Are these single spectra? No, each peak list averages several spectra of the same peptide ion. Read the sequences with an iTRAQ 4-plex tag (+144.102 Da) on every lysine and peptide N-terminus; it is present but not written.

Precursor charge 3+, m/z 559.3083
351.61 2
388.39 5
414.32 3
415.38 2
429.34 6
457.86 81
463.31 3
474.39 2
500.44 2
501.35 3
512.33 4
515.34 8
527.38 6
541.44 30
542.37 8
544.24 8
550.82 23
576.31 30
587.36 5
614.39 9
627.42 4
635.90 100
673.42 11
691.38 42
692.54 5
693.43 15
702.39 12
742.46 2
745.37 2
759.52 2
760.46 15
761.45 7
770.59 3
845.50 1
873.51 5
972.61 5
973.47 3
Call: EGQSVGVIADGIDK
Chance of being right: 90%
Also possible: n/a
PTMs: only the fixed ones; Formula: C66[13C]6H122N18[15N]2O25; Share of listed intensity explained: 65%; Backbone bonds with an ion: 5 of 13; From protein: Ferredoxin--NADP reductase, leaf isozyme 2, chloroplastic (LFNR2, Q8W493)
Fragment matches: 457.86 (b8++) | 501.35 (y3-H2O) | 550.82 (b10++) | 576.31 (y4) | 635.90 (b12++) | 673.42 (y12++ or y5-H2O) | 691.38 (y5) | 692.54 (y5 M+1) | 702.39 (b6) | 745.37 (y6-NH3)

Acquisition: Biological source: Arabidopsis thaliana. The fragments were produced by CID. Fragment tolerance: 0.5 m/z.